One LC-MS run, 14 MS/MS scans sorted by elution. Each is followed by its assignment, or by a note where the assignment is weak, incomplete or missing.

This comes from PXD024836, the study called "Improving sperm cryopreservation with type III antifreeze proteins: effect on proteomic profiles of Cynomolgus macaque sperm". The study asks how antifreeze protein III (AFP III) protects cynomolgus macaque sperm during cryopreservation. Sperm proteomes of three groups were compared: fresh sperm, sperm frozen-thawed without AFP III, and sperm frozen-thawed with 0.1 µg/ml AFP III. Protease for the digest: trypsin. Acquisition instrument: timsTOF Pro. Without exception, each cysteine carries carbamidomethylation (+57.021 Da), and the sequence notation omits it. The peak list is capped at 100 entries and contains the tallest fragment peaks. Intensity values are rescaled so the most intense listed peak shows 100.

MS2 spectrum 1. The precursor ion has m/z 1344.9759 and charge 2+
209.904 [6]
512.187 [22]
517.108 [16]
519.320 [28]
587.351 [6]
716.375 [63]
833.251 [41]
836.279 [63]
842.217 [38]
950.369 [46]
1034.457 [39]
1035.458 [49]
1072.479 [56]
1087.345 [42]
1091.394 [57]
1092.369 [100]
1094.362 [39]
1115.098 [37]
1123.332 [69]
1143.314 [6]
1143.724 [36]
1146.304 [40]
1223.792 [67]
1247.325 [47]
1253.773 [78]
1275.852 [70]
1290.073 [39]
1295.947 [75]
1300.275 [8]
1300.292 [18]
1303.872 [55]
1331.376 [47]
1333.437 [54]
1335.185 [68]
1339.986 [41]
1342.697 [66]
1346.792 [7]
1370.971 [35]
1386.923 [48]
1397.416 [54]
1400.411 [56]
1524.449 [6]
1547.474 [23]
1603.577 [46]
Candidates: none found

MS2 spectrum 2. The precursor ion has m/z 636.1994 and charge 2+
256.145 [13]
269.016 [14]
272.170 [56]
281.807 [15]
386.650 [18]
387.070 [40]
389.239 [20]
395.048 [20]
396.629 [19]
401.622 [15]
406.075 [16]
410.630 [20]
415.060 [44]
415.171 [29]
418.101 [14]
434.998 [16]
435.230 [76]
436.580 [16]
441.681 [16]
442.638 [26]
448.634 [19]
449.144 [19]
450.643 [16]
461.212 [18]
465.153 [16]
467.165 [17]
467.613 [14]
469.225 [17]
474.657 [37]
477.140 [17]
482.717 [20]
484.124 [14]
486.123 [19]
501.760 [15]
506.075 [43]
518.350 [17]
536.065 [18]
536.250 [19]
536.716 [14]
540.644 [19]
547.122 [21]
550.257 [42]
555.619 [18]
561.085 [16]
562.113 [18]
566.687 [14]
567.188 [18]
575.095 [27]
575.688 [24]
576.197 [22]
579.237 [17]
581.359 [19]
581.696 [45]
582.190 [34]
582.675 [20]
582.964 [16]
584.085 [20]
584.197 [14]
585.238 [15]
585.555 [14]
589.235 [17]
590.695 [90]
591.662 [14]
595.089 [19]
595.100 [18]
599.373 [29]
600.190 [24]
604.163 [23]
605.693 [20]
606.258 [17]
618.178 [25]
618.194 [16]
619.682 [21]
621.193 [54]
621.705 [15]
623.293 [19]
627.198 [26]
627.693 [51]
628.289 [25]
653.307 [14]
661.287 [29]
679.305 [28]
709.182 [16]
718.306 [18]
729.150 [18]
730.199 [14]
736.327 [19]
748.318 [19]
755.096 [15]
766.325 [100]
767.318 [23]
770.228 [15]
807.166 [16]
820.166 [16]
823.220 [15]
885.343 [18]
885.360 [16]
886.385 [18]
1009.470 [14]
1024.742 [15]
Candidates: unknown

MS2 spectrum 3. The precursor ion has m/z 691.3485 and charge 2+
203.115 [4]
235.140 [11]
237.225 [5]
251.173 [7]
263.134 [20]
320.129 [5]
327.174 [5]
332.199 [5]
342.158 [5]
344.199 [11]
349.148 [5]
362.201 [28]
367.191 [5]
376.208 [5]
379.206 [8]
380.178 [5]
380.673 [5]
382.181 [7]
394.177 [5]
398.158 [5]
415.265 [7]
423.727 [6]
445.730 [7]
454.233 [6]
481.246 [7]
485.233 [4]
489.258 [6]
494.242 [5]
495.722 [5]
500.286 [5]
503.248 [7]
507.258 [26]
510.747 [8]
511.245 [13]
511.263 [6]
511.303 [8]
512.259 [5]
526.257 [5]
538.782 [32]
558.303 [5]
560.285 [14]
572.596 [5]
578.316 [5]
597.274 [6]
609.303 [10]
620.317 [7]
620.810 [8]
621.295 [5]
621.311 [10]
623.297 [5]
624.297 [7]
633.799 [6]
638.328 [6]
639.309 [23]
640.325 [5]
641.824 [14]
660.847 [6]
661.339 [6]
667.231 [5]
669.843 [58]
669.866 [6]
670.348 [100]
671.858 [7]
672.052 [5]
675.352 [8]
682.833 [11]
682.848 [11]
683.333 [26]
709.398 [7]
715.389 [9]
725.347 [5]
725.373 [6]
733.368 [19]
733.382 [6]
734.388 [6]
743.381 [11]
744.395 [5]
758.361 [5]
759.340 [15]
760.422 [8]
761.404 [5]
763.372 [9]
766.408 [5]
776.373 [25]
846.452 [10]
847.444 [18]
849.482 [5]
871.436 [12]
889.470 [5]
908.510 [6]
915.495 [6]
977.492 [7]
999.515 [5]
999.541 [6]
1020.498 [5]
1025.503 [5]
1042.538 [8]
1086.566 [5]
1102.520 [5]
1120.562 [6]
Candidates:
* VYVMERLSAEGK: 70%
Fragment ions:
mz,ion
235.140,a2
263.134,b2
362.201,b3
510.747,y9²⁺
560.285,y10²⁺
641.824,y11²⁺
682.833,precursor-NH3²⁺
760.422,y7
889.470,y8
1020.498,y9

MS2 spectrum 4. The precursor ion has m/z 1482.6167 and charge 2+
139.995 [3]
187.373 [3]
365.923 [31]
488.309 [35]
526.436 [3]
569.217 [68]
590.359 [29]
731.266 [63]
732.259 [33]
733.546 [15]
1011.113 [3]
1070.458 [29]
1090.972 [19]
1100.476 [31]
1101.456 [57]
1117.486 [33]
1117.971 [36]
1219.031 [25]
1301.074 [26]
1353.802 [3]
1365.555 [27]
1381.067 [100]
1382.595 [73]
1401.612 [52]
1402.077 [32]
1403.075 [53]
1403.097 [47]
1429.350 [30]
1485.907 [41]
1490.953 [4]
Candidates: unassigned

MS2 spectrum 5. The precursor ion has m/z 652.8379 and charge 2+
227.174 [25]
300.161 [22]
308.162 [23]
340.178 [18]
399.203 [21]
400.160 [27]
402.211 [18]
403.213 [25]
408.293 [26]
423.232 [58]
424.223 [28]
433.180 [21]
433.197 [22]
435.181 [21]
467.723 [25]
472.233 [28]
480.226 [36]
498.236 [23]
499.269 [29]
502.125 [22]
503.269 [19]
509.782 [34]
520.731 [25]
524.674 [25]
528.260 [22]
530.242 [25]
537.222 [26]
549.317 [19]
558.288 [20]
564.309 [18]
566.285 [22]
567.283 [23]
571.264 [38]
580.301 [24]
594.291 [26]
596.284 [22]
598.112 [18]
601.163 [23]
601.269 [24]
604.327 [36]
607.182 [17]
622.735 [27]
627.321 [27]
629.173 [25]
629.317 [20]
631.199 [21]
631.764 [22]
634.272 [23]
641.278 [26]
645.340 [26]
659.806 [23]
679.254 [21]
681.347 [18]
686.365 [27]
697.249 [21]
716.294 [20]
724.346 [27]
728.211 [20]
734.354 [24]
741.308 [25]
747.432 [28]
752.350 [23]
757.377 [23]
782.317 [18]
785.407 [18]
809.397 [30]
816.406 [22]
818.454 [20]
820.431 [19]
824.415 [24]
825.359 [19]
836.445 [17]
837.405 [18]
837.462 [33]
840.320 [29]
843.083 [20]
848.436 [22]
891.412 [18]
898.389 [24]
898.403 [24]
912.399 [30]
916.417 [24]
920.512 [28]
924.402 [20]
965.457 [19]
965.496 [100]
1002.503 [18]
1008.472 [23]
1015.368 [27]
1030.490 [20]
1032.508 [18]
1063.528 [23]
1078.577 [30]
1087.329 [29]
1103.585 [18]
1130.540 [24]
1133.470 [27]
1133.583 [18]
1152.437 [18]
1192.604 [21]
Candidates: none found

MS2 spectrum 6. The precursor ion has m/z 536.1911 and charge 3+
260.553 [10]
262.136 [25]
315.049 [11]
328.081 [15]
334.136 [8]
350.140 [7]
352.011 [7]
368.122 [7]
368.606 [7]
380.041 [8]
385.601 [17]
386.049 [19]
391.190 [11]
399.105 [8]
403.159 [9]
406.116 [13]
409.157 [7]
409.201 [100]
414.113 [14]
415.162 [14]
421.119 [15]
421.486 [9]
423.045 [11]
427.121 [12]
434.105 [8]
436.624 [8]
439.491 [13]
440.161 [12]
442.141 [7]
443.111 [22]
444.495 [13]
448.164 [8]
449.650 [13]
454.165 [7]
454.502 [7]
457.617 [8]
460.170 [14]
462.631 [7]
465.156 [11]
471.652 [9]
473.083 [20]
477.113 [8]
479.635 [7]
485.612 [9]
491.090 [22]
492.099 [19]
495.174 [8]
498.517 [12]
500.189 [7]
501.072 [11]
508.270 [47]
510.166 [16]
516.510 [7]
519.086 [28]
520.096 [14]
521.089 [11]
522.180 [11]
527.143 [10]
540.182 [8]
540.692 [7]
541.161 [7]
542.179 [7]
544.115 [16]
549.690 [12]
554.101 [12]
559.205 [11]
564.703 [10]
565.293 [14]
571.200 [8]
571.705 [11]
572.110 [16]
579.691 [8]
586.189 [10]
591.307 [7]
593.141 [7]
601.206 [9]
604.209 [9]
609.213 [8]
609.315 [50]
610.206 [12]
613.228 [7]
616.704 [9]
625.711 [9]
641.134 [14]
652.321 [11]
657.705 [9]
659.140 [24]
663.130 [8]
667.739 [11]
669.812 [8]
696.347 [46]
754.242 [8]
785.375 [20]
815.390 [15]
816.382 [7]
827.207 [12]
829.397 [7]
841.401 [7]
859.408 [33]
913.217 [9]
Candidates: not identified

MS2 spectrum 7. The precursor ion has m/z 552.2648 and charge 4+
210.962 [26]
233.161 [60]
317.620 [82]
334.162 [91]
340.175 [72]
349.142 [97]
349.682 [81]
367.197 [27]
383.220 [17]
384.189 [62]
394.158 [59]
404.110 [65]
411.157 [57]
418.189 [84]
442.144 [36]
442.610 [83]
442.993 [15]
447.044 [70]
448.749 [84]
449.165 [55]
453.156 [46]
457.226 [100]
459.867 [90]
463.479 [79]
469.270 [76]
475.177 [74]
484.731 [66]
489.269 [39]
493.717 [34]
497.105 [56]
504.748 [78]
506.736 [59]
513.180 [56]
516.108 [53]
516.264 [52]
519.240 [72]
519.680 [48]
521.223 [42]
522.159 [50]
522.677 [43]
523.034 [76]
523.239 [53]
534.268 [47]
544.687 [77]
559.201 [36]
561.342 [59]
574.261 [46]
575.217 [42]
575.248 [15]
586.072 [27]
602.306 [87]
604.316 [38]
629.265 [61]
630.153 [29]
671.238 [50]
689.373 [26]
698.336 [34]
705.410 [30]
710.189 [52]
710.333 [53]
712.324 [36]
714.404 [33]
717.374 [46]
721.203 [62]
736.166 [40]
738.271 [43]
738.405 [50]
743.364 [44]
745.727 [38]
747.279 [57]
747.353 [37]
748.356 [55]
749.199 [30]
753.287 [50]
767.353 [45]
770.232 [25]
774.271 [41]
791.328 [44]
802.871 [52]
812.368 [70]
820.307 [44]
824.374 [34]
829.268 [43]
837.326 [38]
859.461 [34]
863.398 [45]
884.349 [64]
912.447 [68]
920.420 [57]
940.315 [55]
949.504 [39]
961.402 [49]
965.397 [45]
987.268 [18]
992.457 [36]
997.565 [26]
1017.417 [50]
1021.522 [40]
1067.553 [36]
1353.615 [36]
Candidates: unassigned

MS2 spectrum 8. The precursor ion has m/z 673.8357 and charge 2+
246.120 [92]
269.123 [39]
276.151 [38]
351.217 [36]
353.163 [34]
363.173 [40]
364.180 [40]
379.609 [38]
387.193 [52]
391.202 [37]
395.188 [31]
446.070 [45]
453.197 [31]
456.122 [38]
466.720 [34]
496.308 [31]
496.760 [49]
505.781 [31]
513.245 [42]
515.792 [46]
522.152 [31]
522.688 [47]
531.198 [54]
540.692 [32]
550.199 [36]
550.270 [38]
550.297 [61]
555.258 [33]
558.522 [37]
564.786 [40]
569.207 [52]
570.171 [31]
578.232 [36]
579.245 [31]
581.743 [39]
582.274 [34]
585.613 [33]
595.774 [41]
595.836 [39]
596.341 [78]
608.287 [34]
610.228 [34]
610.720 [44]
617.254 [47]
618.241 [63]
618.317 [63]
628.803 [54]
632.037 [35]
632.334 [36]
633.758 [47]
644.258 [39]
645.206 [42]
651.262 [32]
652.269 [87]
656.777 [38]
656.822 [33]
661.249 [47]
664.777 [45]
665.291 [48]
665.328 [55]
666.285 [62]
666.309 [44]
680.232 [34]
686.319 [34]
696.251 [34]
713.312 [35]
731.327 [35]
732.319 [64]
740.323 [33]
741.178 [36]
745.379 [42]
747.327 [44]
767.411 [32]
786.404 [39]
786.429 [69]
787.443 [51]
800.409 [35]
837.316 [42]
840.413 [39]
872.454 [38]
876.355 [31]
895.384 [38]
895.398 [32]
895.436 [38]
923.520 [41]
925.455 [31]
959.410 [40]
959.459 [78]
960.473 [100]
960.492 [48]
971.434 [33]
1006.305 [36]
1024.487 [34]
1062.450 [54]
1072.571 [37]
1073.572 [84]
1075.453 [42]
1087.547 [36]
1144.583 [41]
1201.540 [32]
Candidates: unassigned

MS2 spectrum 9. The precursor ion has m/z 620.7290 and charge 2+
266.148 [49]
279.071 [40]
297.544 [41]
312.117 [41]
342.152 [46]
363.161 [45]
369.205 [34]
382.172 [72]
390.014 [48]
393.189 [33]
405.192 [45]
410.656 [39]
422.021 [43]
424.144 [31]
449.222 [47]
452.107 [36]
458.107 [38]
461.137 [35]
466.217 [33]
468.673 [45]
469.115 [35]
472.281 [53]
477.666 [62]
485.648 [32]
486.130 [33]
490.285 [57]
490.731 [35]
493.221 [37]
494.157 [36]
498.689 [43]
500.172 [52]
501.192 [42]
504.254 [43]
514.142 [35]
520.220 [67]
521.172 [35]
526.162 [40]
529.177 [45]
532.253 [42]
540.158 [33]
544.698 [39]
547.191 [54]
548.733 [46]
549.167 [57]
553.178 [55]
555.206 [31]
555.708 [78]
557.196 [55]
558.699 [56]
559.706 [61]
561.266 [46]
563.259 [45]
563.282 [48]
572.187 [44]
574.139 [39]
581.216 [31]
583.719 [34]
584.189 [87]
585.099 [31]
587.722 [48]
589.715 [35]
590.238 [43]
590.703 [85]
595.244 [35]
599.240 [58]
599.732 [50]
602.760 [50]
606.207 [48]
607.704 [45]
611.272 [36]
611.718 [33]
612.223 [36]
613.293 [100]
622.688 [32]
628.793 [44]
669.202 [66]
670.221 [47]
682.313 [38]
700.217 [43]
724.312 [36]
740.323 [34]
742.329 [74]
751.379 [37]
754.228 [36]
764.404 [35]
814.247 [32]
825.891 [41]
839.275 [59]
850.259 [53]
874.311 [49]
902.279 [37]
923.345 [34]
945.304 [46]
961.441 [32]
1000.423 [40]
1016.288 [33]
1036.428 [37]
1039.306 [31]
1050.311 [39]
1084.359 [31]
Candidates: no peptide assigned

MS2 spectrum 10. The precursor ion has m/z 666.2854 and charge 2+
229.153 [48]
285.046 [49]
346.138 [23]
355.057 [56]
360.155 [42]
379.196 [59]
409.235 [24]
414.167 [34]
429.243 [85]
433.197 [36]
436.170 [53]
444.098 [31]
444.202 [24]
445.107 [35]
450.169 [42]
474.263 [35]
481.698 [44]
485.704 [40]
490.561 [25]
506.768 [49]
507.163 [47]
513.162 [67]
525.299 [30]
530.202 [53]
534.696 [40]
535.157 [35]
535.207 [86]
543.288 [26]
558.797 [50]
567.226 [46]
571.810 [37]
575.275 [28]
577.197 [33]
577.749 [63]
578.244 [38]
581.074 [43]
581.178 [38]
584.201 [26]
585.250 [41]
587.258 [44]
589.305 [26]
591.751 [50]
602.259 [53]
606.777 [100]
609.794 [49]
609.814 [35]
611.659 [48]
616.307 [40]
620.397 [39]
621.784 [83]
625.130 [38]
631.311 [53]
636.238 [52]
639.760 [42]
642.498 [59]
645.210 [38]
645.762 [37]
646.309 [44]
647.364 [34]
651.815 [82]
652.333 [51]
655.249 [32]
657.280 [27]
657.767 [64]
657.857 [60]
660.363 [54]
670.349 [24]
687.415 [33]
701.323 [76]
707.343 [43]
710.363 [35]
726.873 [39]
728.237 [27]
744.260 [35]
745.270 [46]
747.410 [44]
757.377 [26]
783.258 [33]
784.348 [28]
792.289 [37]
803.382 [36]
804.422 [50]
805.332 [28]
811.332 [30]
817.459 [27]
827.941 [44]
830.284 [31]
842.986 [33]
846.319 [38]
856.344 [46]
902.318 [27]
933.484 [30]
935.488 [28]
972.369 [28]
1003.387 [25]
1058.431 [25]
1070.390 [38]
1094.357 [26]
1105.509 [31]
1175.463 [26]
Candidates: unidentified

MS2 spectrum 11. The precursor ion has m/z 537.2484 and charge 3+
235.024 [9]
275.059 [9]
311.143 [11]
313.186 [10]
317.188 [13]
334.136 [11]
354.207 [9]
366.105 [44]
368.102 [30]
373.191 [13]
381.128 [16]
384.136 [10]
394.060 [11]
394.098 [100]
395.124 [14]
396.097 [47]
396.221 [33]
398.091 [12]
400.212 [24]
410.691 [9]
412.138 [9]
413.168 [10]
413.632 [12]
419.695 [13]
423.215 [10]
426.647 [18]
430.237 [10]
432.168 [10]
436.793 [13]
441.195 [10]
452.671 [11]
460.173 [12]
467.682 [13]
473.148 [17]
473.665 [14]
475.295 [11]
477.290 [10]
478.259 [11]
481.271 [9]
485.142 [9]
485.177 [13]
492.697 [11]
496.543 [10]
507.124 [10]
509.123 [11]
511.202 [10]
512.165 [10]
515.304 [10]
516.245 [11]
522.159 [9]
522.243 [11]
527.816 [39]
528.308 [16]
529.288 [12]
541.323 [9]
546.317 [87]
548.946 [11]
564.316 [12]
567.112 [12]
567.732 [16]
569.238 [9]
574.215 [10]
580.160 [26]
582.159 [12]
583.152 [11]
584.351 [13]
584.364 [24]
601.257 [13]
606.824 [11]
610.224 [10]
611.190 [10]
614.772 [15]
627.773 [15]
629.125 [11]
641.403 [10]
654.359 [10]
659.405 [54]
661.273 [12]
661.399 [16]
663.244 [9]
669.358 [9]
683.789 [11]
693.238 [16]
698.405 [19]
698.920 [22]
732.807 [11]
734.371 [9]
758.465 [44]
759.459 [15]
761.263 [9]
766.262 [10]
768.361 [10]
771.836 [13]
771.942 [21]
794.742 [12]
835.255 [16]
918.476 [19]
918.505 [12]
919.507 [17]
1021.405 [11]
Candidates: unassigned

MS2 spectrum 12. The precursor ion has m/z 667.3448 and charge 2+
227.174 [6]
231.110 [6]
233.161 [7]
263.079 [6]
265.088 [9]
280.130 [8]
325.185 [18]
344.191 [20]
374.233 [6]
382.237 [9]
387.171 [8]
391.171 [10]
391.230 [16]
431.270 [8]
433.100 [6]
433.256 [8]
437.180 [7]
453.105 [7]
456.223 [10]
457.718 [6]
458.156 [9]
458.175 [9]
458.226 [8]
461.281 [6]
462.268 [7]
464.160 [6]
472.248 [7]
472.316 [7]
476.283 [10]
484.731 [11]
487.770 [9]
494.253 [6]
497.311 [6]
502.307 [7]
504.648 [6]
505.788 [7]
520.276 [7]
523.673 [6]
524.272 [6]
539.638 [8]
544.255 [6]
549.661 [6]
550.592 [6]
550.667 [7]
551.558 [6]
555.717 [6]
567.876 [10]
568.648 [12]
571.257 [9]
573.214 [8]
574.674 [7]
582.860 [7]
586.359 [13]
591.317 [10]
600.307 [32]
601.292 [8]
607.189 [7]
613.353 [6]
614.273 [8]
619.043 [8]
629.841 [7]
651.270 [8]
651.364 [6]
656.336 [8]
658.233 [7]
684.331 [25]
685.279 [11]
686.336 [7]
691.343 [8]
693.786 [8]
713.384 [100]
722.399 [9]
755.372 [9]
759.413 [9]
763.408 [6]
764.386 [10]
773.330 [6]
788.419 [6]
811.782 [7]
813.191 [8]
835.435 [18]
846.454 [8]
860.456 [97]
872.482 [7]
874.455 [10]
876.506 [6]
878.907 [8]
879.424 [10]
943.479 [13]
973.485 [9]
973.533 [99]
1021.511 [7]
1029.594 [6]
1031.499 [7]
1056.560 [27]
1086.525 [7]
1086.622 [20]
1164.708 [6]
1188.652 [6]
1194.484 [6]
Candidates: none found

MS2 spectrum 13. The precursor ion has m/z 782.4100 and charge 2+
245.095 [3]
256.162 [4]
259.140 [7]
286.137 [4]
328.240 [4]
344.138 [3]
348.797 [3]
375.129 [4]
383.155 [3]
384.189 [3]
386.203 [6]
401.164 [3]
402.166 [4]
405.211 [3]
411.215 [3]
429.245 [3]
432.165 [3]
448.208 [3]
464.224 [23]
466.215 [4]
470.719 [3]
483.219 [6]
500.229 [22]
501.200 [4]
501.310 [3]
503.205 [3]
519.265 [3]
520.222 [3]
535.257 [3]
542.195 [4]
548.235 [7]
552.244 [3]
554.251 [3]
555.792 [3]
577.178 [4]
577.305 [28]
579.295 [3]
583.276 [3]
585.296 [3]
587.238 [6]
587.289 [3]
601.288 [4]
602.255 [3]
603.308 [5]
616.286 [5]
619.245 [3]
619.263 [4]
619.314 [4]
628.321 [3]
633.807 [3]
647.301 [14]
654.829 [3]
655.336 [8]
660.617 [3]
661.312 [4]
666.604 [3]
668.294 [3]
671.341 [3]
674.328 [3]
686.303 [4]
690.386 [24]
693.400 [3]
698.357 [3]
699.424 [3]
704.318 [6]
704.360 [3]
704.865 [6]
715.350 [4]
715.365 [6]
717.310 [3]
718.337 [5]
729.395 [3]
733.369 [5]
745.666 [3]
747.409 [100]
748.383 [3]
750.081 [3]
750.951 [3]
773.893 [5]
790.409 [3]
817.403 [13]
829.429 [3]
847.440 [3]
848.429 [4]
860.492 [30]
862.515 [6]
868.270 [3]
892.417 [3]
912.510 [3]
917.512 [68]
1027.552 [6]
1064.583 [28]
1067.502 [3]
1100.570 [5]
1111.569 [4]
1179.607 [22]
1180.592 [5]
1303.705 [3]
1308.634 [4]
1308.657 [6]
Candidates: no confident match

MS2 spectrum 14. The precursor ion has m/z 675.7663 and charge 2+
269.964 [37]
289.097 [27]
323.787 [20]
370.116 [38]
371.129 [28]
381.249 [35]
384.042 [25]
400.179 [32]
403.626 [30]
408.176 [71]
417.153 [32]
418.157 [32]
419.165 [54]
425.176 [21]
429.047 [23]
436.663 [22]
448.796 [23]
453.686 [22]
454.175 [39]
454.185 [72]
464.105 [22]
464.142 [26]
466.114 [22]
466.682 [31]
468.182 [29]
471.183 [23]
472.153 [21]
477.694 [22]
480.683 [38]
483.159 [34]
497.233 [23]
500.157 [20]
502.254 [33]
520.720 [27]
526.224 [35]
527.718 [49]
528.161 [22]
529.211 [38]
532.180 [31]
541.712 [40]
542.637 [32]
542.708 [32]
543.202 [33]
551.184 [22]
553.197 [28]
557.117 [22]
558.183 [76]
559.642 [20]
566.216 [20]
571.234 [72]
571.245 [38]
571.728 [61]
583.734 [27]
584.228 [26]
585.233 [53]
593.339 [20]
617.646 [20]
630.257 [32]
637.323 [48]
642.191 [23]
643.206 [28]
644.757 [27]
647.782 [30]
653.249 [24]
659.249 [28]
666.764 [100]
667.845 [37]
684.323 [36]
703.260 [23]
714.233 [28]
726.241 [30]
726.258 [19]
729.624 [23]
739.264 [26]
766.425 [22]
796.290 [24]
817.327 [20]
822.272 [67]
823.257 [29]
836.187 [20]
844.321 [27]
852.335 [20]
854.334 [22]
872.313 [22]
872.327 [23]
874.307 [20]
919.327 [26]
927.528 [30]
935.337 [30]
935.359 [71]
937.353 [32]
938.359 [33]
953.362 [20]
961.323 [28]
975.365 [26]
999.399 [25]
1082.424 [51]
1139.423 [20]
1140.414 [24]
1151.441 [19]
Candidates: not identified